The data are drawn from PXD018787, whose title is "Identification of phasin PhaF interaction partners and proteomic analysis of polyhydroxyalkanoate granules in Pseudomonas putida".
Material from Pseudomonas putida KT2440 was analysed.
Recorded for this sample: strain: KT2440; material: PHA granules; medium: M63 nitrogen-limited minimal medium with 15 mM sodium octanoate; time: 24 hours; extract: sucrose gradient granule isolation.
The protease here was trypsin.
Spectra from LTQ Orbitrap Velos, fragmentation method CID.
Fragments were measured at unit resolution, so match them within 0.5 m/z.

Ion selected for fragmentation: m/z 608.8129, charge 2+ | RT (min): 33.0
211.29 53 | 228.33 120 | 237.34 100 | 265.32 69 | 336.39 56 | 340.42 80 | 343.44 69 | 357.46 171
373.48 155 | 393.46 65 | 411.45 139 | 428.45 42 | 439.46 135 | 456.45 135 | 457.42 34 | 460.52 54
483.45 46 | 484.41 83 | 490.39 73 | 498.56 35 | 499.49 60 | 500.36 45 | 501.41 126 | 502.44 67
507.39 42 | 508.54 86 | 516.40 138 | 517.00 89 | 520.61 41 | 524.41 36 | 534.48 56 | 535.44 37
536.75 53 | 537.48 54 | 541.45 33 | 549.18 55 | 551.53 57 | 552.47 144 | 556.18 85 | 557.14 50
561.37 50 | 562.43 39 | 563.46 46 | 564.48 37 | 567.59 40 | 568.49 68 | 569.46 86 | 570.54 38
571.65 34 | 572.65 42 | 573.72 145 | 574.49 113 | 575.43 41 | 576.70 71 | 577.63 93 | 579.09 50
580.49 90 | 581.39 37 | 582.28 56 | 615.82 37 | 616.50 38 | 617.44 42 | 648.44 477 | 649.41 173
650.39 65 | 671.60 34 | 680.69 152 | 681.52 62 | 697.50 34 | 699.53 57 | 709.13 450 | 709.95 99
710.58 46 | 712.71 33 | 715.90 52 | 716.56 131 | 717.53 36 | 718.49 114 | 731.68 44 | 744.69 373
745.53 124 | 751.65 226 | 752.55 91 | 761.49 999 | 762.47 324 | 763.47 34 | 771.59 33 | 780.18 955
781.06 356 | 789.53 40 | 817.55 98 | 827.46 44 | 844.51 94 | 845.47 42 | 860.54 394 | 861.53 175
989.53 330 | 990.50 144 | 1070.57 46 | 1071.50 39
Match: LNEVLM(+15.99)QPEK 0.99
PTMs: oxidation on M6; Elemental formula: C52H89N13O18S; Theoretical neutral mass: 1215.6169 Da; Explained intensity: 44%; Cleavages seen: 7 of 9; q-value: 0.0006; Protein: UDP-N-acetylglucosamine--N-acetylmuramyl-(pentapeptide) pyrophosphoryl-undecaprenol N-acetylglucosamine transferase (murG, Q88N76); Location: 320-329; Organism: Pseudomonas putida; Order not shown by the fragments: L1-N2, P8-E9
Peaks accounted for:
mz,ion
761.49,y6
648.44,y5
860.54,y7
989.53,y8
762.47,y6 isotope
861.53,y7 isotope
649.41,y5 isotope
357.46,b3
373.48,y3
552.47,b5-NH3 or y9(2+)
990.50,y8 isotope
439.46,b4-NH3
456.45,b4
716.56,b6
501.41,y4
228.33,b2
844.51,b7
569.46,b5
484.41,y4-NH3
340.42,b3-NH3
699.53,b6-NH3
551.53,b5-H2O
211.29,b2-NH3
483.45,y4-H2O
1070.57,b9
827.46,b7-NH3
845.47,b7 isotope
428.45,a4
1071.50,b9 isotope
570.54,b5 isotope
717.53,b6 isotope
457.42,b4 isotope